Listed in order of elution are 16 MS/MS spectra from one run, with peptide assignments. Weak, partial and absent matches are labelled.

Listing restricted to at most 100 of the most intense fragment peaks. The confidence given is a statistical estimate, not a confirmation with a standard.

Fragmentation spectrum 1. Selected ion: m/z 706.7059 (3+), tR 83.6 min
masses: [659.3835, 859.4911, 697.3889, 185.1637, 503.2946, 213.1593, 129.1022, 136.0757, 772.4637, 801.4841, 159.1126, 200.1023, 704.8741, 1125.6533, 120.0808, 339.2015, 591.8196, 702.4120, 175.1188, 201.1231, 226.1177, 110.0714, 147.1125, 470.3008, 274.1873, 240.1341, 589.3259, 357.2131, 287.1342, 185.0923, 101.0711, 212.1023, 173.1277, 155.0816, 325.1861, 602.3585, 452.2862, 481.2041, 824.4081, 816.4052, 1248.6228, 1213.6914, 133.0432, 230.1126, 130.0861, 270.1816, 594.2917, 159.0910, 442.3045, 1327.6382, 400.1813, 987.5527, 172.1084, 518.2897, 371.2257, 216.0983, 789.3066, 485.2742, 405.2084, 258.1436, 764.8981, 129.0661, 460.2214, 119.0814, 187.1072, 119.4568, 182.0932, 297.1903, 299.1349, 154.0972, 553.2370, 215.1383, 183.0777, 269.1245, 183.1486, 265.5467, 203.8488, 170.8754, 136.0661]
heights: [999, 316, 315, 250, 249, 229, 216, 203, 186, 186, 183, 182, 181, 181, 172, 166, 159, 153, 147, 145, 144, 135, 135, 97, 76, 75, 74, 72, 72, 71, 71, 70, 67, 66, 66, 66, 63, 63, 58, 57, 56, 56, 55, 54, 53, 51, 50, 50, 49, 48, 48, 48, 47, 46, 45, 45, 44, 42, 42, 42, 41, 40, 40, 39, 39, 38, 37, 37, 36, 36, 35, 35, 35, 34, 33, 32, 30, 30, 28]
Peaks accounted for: 175.1188 = y1 +R | 274.1873 = y2 +V | 503.2946 = y4 +TQ | 602.3585 = y5 +V | 659.3835 = y6 +G | 772.4637 = y7 +I | 859.4911 = y8 +S | 987.5527 = y9 +Q | 1248.6228 = y11 +C[Carbamidomethyl]T | 824.4081 = y15(2+) | 213.1593 = b2 +VL | 270.1816 = b3 +G | 357.2131 = b4 +S | 470.3008 = b5 +L | 485.2742 = y4-H2O | 339.2015 = b4-H2O | 452.2862 = b5-H2O | 1327.6382 = b13-H2O | 185.1637 = a2 | 442.3045 = a5 | 240.1341 = LGS-H2O internal | 258.1436 = LGS internal | 371.2257 = LGSL internal | 400.1813 = PSSQ internal | 101.0711 = immonium Q | 133.0432 = immonium C(cam)
Possible peptides:
1. VLGSLPSSQC[Carbamidomethyl]TQSIGVTQVR via the M+1 peak - 0.99
Modified residues: carbamidomethylation on C10 | Intensity explained: 45% | Stretches of unproven order: V1-L2, P6-Q9, C10-T11, T17-Q18

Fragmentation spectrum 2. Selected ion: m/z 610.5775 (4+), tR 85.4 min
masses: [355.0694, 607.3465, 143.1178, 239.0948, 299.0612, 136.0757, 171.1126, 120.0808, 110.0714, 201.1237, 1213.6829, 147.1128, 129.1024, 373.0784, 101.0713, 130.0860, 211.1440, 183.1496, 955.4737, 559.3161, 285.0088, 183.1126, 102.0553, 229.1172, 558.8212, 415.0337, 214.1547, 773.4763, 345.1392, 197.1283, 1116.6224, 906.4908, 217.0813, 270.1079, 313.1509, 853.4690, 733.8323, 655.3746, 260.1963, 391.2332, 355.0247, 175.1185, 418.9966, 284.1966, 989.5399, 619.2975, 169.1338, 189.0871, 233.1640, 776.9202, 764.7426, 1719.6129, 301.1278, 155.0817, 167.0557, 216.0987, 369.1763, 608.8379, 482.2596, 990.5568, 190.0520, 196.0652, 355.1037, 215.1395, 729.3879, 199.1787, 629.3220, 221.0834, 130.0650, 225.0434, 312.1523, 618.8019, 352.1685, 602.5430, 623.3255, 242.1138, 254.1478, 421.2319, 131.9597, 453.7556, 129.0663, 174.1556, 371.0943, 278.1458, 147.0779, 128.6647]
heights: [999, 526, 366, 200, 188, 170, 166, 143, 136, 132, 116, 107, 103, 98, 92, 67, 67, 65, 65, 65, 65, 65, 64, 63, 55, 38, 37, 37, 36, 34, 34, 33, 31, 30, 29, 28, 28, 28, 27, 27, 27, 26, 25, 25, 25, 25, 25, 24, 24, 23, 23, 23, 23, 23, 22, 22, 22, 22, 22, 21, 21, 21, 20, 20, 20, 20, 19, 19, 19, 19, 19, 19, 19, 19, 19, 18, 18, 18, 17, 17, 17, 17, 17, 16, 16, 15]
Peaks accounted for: 147.1128 = y1 +K | 260.1963 = y2 +L | 391.2332 = y3 +M | 906.4908 = y7 | 453.7556 = y7(2+) | 1116.6224 = y9 +PI | 558.8212 = y9(2+) | 1213.6829 = y10 +P | 607.3465 = y10(2+) | 171.1126 = b2 +GI | 284.1966 = b3 +I | 129.1024 = y1-H2O | 130.0860 = y1-NH3 | 776.9202 = y13-NH3(2+) | 482.2596 = b5-H2O | 143.1178 = a2 | 242.1138 = GPS internal | 313.1509 = PSQ internal | 345.1392 = SEQ internal | 101.0713 = immonium Q | 102.0553 = immonium E | 110.0714 = immonium H
Possible peptides:
1. GIISEQGPSQEVPPILQHHMLK via the M+1 peak - 0.90
Modified residues: none | Intensity explained: 37% | Stretches of unproven order: G1-I2, S4-V12, P14-I15, L16-H19

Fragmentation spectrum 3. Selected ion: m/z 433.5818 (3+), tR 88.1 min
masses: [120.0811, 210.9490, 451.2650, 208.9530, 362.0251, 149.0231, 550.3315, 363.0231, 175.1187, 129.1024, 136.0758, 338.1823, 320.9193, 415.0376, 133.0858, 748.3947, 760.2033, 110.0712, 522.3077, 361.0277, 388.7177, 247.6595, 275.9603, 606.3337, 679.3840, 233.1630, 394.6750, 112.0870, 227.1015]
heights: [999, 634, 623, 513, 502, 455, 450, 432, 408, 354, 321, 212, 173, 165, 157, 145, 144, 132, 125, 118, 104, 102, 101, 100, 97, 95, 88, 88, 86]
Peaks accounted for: 175.1187 = y1 +R | 338.1823 = y2 +Y | 451.2650 = y3 +L | 550.3315 = y4 +V | 679.3840 = y5 +E | 388.7177 = y6(2+) +P | 522.3077 = b4 | 748.3947 = b6 +PE | 227.1015 = PE internal | 112.0870 = immonium R-NH3 | 120.0811 = immonium F | 136.0758 = immonium Y
Possible peptides:
1. FKVFPEVLYR via the M+1 peak - 0.99
Modified residues: none | Intensity explained: 46% | Stretches of unproven order: F1-F4

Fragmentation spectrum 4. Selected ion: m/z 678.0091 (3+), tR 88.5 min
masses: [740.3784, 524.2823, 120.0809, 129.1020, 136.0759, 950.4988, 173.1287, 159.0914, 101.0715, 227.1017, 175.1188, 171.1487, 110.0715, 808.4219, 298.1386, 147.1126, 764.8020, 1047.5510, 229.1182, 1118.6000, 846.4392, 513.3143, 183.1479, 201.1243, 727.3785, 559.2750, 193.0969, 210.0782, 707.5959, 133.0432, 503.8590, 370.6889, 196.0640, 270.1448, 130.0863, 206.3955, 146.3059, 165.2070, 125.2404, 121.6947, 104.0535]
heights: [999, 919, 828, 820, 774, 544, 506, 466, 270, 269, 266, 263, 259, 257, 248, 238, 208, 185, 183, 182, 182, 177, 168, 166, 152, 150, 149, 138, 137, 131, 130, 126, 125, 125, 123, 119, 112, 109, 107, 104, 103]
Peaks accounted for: 175.1188 = y1 +R | 740.3784 = y6 | 370.6889 = y6(2+) | 950.4988 = y8 +PL | 1047.5510 = y9 +P | 524.2823 = y9(2+) | 1118.6000 = y10 +A | 559.2750 = b6 | 171.1487 = a2 | 298.1386 = PEA internal | 101.0715 = immonium Q | 136.0759 = immonium Y
Possible peptides:
1. VVDTGSQPEAPPLPAAYYR via the M+1 peak - 0.90
Modified residues: none | Intensity explained: 43% | Stretches of unproven order: V1-S6, Q7-E9, P12-L13, P14-Y18

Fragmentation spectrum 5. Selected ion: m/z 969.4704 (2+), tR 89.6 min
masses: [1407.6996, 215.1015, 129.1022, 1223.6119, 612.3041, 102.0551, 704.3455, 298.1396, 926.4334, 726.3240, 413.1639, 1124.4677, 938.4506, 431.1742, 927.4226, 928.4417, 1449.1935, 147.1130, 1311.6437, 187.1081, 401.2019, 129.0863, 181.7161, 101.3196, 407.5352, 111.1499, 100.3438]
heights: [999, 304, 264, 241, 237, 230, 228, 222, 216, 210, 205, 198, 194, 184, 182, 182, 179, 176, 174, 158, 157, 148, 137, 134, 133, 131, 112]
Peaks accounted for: 147.1130 = y1 +K | 726.3240 = y6 | 926.4334 = y8 +SL | 1223.6119 = y11 +PTV | 612.3041 = y11(2+) | 1407.6996 = y13 +PS | 704.3455 = y13(2+) | 215.1015 = b2 +VD | 401.2019 = b4 +VS | 129.1022 = y1-H2O | 187.1081 = a2 | 431.1742 = DVSE internal | 102.0551 = immonium E
Possible peptides:
1. VDVSEPSPTVSLNGTC[Carbamidomethyl]FK via the M+1 peak - 0.90
Modified residues: carbamidomethylation on C16 | Intensity explained: 61% | Stretches of unproven order: V1-D2, V3-S4, P6-S7, P8-V10, S11-L12, N13-F17

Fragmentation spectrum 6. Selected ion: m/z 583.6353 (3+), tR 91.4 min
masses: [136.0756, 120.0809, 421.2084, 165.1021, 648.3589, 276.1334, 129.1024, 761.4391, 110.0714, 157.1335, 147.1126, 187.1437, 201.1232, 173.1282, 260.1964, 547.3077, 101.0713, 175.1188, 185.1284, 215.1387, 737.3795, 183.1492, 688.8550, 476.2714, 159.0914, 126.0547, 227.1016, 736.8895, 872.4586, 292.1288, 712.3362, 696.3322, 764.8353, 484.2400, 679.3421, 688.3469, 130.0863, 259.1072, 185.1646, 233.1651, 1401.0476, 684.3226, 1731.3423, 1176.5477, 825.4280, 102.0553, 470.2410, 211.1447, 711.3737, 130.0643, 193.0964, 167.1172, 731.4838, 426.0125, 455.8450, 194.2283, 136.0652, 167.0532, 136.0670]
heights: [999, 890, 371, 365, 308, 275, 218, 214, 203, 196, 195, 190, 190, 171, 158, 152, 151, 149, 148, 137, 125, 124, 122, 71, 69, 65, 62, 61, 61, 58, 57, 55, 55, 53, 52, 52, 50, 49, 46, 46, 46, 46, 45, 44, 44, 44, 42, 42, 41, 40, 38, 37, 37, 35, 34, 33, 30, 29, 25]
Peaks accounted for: 147.1126 = y1 +K | 260.1964 = y2 +L | 476.2714 = y4 +SE | 547.3077 = y5 +A | 648.3589 = y6 +T | 761.4391 = y7 +L | 736.8895 = y13(2+) | 276.1334 = b2 +FQ | 470.2410 = b4 +PP | 696.3322 = b6 +PE | 129.1024 = y1-H2O | 130.0863 = y1-NH3 | 259.1072 = b2-NH3 | 187.1437 = LT-CO internal | 215.1387 = LT internal | 227.1016 = PE internal | 292.1288 = YQ internal | 421.2084 = PPPE internal | 101.0713 = immonium Q | 102.0553 = immonium E | 120.0809 = immonium F | 136.0756 = immonium Y
Possible peptides:
1. FQPPPEYQLTASELK via the M+1 peak - 0.99
Modified residues: none | Intensity explained: 61% | Stretches of unproven order: F1-Q2, P5-E6, Y7-Q8, S12-E13

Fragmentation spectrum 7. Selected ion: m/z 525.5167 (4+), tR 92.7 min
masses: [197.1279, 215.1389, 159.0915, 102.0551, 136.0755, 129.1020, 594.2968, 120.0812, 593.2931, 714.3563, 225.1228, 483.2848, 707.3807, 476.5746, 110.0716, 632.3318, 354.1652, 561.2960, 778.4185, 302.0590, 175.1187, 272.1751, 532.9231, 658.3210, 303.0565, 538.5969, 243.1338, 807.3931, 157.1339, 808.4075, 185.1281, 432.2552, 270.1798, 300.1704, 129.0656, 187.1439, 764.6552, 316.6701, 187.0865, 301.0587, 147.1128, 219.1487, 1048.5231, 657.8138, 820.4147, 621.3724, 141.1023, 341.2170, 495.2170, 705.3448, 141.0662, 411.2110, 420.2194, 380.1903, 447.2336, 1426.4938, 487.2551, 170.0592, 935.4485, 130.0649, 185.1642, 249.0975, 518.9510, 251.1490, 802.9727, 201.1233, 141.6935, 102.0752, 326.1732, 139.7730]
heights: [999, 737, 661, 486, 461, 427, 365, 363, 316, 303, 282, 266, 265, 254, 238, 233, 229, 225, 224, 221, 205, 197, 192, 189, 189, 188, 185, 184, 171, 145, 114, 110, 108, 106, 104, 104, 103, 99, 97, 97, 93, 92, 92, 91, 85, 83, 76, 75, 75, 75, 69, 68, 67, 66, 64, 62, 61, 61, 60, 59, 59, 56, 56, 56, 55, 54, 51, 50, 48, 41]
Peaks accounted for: 147.1128 = y1 +K | 432.2552 = y3 +ER | 561.2960 = y4 +E | 632.3318 = y5 +A | 316.6701 = y5(2+) | 820.4147 = y7 +ST | 935.4485 = y8 +D | 1048.5231 = y9 +L | 593.2931 = y10(2+) +H | 657.8138 = y11(2+) +E | 714.3563 = y12(2+) +L | 476.5746 = y12(3+) | 807.3931 = y13(2+) +W | 538.5969 = y13(3+) | 243.1338 = b2 +EL | 129.1020 = y1-H2O | 705.3448 = y12-H2O(2+) | 225.1228 = b2-H2O | 354.1652 = b3-H2O | 102.0551 = a1 | 215.1389 = a2 | 251.1490 = HL internal | 272.1751 = LW-CO internal | 300.1704 = LW internal | 380.1903 = LEH internal | 495.2170 = EHLD internal | 110.0716 = immonium H | 159.0915 = immonium W | 658.3210 = y11(2+)+i
Possible peptides:
1. ELELWLEHLDSTAEERK via the M+1 peak - 0.99
Modified residues: none | Intensity explained: 51% | Stretches of unproven order: E1-L2, E3-L4, S11-T12, E15-R16

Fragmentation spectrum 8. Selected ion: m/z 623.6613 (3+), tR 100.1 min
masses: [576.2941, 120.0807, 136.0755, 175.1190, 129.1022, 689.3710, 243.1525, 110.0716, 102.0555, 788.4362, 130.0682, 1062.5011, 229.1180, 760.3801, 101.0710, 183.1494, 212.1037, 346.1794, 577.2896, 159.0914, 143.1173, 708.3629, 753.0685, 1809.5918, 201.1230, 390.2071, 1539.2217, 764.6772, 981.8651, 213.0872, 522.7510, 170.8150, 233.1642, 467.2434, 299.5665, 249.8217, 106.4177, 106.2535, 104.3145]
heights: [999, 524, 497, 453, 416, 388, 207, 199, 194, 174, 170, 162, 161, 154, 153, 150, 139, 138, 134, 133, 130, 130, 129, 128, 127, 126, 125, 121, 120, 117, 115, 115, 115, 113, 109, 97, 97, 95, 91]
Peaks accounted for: 175.1190 = y1 +R | 576.2941 = y5 | 689.3710 = y6 +I | 788.4362 = y7 +V | 708.3629 = b6 | 390.2071 = b7(2+) +A | 346.1794 = b6-NH3(2+) | 467.2434 = b9-H2O(2+) | 1062.5011 = b10-H2O | 102.0555 = immonium E | 110.0716 = immonium H
Possible peptides:
1. HENITIAATEVIGAIC[Carbamidomethyl]R via the M+1 peak - 0.90
Modified residues: carbamidomethylation on C16 | Intensity explained: 40% | Stretches of unproven order: H1-I6, A8-E10, G13-C16

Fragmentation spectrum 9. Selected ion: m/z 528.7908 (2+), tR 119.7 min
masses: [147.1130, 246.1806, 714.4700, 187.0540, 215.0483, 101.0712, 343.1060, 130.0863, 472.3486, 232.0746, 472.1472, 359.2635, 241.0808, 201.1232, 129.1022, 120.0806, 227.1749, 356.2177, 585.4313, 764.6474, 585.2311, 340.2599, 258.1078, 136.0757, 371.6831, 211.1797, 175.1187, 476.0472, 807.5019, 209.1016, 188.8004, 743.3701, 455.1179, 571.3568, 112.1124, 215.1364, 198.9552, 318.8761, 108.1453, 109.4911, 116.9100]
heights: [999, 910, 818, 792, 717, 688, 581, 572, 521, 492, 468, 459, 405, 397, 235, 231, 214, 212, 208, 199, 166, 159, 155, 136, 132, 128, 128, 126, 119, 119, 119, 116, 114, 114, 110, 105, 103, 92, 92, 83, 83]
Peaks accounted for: 147.1130 = y1 +K | 246.1806 = y2 +V | 359.2635 = y3 +L | 472.3486 = y4 +L | 585.4313 = y5 +L | 714.4700 = y6 +E | 215.0483 = b2 +C[Pyro-carbamidomethyl]A | 343.1060 = b3 +Q | 472.1472 = b4 +E | 585.2311 = b5 +L | 129.1022 = y1-H2O | 130.0863 = y1-NH3 | 455.1179 = b4-NH3 | 187.0540 = a2 | 227.1749 = LL internal | 258.1078 = QE internal | 340.2599 = LLL internal | 356.2177 = ELL internal | 101.0712 = immonium Q
Possible peptides:
1. C[Pyro-carbamidomethyl]AQELLLVK - 0.75

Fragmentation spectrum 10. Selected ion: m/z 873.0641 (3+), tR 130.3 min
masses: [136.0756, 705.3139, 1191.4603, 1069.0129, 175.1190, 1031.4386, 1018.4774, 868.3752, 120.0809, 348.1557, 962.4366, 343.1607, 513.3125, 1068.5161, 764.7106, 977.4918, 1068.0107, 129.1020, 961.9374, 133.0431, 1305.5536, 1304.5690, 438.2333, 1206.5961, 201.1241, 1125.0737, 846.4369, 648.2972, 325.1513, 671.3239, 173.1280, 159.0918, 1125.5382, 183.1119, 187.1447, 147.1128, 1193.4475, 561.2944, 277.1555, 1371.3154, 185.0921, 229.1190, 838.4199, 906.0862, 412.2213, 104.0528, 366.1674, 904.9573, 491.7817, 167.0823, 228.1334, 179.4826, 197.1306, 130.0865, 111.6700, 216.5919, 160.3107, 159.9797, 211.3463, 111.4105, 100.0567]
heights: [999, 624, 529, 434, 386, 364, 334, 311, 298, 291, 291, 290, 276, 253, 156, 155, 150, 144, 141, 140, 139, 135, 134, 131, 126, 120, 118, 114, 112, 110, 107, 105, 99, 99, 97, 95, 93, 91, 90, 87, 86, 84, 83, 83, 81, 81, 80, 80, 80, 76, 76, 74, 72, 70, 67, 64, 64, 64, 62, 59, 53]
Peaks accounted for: 175.1190 = y1 +R | 648.2972 = y5 | 705.3139 = y6 +G | 868.3752 = y7 +Y | 1031.4386 = y8 +Y | 1191.4603 = y9 +C[Carbamidomethyl] | 1304.5690 = y10 +L | 229.1190 = b2 +EV | 343.1607 = b3 +N | 325.1513 = b3-H2O | 438.2333 = b4-H2O | 201.1241 = a2 | 167.0823 = PS-H2O internal | 185.0921 = PS internal | 228.1334 = NL internal | 412.2213 = PSLN internal | 133.0431 = immonium C(cam) | 136.0756 = immonium Y | 159.0918 = immonium W
Possible peptides:
1. EVNLWC[Carbamidomethyl]PSLNVLC[Carbamidomethyl]YYGSQEER via the M+1 peak - 0.80
2. EVNLWC[Carbamidomethyl]PSLN[Deamidated]VLC[Carbamidomethyl]YYGSQEER - 0.10
A deamidated peptide is hard to tell from a heavier isotope of the unmodified one.

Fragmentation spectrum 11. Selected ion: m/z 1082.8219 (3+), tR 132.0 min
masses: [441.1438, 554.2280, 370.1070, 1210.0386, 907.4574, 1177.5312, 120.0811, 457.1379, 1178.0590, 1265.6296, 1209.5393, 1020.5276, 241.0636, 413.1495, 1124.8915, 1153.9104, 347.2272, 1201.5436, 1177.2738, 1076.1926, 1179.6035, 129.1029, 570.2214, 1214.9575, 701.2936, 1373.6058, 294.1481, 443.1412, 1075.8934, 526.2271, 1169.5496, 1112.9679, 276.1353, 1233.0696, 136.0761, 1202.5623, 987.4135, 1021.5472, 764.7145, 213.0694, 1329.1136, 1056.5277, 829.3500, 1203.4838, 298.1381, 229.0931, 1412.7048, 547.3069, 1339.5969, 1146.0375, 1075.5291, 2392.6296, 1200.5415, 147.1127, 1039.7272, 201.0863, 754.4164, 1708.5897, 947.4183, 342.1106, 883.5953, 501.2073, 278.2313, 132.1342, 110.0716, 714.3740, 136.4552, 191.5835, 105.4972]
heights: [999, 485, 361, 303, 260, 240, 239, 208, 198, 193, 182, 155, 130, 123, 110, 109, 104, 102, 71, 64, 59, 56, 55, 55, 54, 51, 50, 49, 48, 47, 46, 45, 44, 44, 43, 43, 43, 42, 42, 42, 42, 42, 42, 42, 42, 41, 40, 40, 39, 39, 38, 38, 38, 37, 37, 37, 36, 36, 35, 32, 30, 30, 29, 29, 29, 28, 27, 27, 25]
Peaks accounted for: 147.1127 = y1 +K | 347.2272 = y3 +SL | 547.3069 = y5 +AE | 907.4574 = y8 +SC[Carbamidomethyl]I | 1020.5276 = y9 +L | 1265.6296 = y12 +SSA | 1412.7048 = y13 +F | 501.2073 = b4 | 701.2936 = b6 +AE | 829.3500 = b7 +Q | 1373.6058 = b12 | 1112.9679 = b20(2+) | 129.1029 = y1-H2O | 554.2280 = b5-H2O | 110.0716 = immonium H | 120.0811 = immonium F
Possible peptides:
1. EFSHAEQC[Carbamidomethyl]LTGLQEDSFSSALSC[Carbamidomethyl]IAESLK via the M+2 peak - 0.55
2. EFSHAEQC[Carbamidomethyl]LTGLQ[Deamidated]EDSFSSALSC[Carbamidomethyl]IAESLK via the M+1 peak - 0.30
A deamidated peptide is hard to tell from a heavier isotope of the unmodified one.

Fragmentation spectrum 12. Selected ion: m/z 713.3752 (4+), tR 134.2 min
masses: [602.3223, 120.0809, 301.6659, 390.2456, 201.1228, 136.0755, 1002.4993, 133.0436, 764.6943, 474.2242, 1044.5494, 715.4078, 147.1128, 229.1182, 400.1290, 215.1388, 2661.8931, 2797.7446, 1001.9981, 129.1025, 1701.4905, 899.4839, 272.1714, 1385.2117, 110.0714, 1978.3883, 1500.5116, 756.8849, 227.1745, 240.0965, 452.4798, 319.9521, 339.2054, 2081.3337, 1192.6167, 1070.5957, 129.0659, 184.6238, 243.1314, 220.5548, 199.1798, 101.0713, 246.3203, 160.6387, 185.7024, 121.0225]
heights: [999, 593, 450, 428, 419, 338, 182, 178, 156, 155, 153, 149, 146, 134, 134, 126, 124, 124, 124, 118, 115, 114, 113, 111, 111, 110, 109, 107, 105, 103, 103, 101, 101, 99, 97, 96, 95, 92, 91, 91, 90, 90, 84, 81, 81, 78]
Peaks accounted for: 147.1128 = y1 +K | 390.2456 = y3 +SR | 602.3223 = y5 +PD | 301.6659 = y5(2+) | 715.4078 = y6 +L | 129.1025 = y1-H2O | 240.0965 = b2-H2O | 400.1290 = b3-H2O | 1002.4993 = b17-H2O(2+) | 199.1798 = LL-CO internal | 201.1228 = LD-CO internal | 215.1388 = IT internal | 227.1745 = LL internal | 229.1182 = LD internal | 243.1314 = EL internal | 101.0713 = immonium Q | 120.0809 = immonium F | 133.0436 = immonium C(cam)
Possible peptides:
1. Q[Deamidated]QC[Carbamidomethyl]LMALDTFKELLITDLLPDSRK via the M+1 peak - 0.25
2. QQ[Deamidated]C[Carbamidomethyl]LMALDTFKELLITDLLPDSRK via the M+1 peak - 0.15
3. QQC[Carbamidomethyl]LMALDTFKELLITDLLPDSRK via the M+2 peak - 0.15
A deamidated peptide is hard to tell from a heavier isotope of the unmodified one.

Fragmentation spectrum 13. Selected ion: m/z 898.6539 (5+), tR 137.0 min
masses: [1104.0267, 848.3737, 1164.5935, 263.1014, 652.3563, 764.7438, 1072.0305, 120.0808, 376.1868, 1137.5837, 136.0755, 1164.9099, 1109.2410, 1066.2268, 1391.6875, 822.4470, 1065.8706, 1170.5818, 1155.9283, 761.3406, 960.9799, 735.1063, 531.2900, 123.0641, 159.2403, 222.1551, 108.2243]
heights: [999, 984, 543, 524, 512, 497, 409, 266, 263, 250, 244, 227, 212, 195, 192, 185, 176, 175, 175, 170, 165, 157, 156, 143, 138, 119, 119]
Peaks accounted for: 531.2900 = y5 | 761.3406 = y7 +DD | 848.3737 = y8 +S | 822.4470 = b15(2+) | 120.0808 = immonium F | 136.0755 = immonium Y
Possible peptides:
1. KGYLSFLVPSSLVDHLYLLPDEHLLTEDETTISDDADVAR via the M+2 peak - 0.60

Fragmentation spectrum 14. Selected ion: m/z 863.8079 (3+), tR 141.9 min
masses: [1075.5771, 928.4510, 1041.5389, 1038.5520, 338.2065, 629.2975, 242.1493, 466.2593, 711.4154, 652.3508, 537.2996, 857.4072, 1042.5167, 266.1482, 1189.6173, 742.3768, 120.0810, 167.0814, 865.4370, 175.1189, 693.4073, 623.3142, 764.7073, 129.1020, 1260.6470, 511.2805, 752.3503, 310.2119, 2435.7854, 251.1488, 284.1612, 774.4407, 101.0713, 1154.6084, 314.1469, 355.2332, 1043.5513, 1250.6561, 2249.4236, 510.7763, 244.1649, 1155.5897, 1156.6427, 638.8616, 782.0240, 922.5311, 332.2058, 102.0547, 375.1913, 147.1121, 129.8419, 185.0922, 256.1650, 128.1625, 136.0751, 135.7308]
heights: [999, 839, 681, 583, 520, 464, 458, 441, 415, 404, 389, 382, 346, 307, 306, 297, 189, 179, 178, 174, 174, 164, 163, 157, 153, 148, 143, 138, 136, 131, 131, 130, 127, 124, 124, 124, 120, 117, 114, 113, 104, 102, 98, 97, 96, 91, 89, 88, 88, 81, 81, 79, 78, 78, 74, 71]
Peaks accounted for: 175.1189 = y1 +R | 629.2975 = y4 +YYQ | 742.3768 = y5 +L | 857.4072 = y6 +D | 928.4510 = y7 +A | 1041.5389 = y8 +L | 1154.6084 = y9 +L | 251.1488 = b2 +HL | 711.4154 = b6 | 1038.5520 = b9 +PTE | 774.4407 = b14(2+) | 1250.6561 = y10-NH3 | 332.2058 = b3-H2O | 693.4073 = b6-H2O | 510.7763 = b9-H2O(2+) | 652.3508 = b12-H2O(2+) | 167.0814 = PS-H2O internal | 185.0922 = PS internal | 266.1482 = PSV-H2O internal | 284.1612 = PSV internal | 101.0713 = immonium Q | 102.0547 = immonium E | 120.0810 = immonium F | 136.0751 = immonium Y | 511.2805 = b9-H2O(2+)+i
Possible peptides:
1. HLVLTFPTEPSVLLLADLYYQR via the M+1 peak - 0.90
Modified residues: none | Intensity explained: 51% | Stretches of unproven order: H1-L2, V3-F6, P7-E9, P10-L13, Y19-Q21

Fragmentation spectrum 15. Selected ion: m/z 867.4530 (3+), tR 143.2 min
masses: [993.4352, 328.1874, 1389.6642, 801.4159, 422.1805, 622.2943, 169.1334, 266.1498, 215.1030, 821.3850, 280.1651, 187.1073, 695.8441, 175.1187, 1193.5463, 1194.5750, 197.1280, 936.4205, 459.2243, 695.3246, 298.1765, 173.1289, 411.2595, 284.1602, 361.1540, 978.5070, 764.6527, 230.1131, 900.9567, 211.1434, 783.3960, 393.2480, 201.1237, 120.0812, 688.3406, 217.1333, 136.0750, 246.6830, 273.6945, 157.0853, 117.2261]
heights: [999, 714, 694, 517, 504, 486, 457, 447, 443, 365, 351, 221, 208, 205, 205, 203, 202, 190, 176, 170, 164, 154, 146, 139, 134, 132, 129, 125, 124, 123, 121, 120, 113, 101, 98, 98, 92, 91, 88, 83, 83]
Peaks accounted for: 175.1187 = y1 +R | 422.1805 = y3 +SC[Carbamidomethyl] | 622.2943 = y5 +SI | 821.3850 = y7 +QA | 936.4205 = y8 +D | 993.4352 = y9 +G | 1193.5463 = y11 +SL | 1389.6642 = y13 +PV | 215.1030 = b2 +DV | 328.1874 = b3 +L | 459.2243 = b4 +M | 688.3406 = b6 +TQ | 801.4159 = b7 +I | 783.3960 = b7-H2O | 187.1073 = a2 | 169.1334 = PV-CO internal | 173.1289 = LS-CO internal | 197.1280 = PV internal | 201.1237 = LS internal | 211.1434 = IP internal | 230.1131 = TQ internal | 266.1498 = PVS-H2O internal | 280.1651 = PLS-H2O internal | 284.1602 = PVS internal | 298.1765 = PLS internal | 361.1540 = MTQ internal | 411.2595 = IPLS internal
Possible peptides:
1. DVLMTQIPLSLPVSLGDQASISC[Carbamidomethyl]R - 0.99
Modified residues: carbamidomethylation on C23 | Intensity explained: 83% | Stretches of unproven order: D1-V2, T5-Q6, P8-L11, P12-V13, S14-L15, Q18-A19, S20-I21, S22-C23

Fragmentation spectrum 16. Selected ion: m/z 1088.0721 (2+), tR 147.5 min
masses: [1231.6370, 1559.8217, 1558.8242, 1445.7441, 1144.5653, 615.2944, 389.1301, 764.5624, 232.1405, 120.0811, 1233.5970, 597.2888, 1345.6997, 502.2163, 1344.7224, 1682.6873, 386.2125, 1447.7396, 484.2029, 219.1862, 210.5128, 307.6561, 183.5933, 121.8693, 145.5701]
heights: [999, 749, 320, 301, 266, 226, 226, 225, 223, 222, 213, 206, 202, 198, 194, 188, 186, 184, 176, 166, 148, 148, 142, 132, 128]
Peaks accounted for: 232.1405 = y2 +GR | 1231.6370 = y11 | 1344.7224 = y12 +L | 1445.7441 = y13 +T | 1558.8242 = y14 +L | 389.1301 = b4 | 502.2163 = b5 +L | 615.2944 = b6 +I | 484.2029 = b5-H2O | 597.2888 = b6-H2O | 1559.8217 = y14+i
Possible peptides:
1. SEGDLILTLSQESLQDVLGR via the M+2 peak - 0.90
Modified residues: none | Intensity explained: 60% | Stretches of unproven order: S1-D4, S10-L18, G19-R20

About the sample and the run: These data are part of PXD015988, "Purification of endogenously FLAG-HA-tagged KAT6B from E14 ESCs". Organism: Mus musculus. Sample conditions: strain: E14 embryonic stem cells; material: nuclear extract; genotype: endogenous N-terminal FLAG-HA-tagged Kat6b; treatment: FLAG affinity purification, bait KAT6B; extract: anti-FLAG pull-down eluate, in-gel trypsin digest. The peptides come from proteins digested with trypsin. These are HCD spectra acquired on Orbitrap Fusion Lumos.